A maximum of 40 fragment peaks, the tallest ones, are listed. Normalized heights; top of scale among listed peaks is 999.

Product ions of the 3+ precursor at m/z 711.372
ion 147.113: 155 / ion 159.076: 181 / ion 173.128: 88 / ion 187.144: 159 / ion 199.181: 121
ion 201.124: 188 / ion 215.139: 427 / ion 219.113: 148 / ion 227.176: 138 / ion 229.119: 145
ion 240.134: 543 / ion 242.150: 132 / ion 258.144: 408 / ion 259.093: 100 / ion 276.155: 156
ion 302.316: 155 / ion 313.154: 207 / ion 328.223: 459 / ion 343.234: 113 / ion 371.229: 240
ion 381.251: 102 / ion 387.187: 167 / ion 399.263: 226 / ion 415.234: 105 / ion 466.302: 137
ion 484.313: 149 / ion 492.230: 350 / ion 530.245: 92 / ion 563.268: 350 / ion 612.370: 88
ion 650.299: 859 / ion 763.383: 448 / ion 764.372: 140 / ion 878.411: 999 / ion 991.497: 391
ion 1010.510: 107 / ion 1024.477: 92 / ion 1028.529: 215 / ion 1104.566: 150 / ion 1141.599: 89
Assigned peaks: y1 (147.113), y2 (276.155), y4 (492.230), y5 (563.268), y6 (650.299), y7 (763.383), y8 (878.411), y9 (991.497), b2 (159.076), b3 (258.144), b4 (371.229), b5 (484.313), b6 (612.370), b10 (1028.529), y3-H2O (387.187), b3-H2O (240.134), b5-H2O (466.302), b10-H2O (1010.510), a4 (343.234), internal-TV-CO (173.128), internal-LL-CO (199.181), internal-TV (201.124), internal-LL (227.176), internal-LD (229.119), internal-LQ (242.150), internal-EE (259.093)
Peptide candidates:
1. GTVLLQSAEELLDLSASEEK (prob. 99%)
PTMs: none; Molecular formula: C91H154N22O36; Share of listed intensity explained: 73%; From protein: CCT-theta (QR46_2878, A0A132NSP7); Residues: 255-274; Neutral mass: 2131.094 Da; Residues whose order the peaks leave open: G1-T2, S7-E10, S17-E18

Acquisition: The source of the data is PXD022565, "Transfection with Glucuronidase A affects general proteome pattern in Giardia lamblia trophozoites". This sample is of Giardia duodenalis assemblage B origin. Cleaved with trypsin. Fragmentation was carried out by HCD, with Q Exactive HF as the instrument.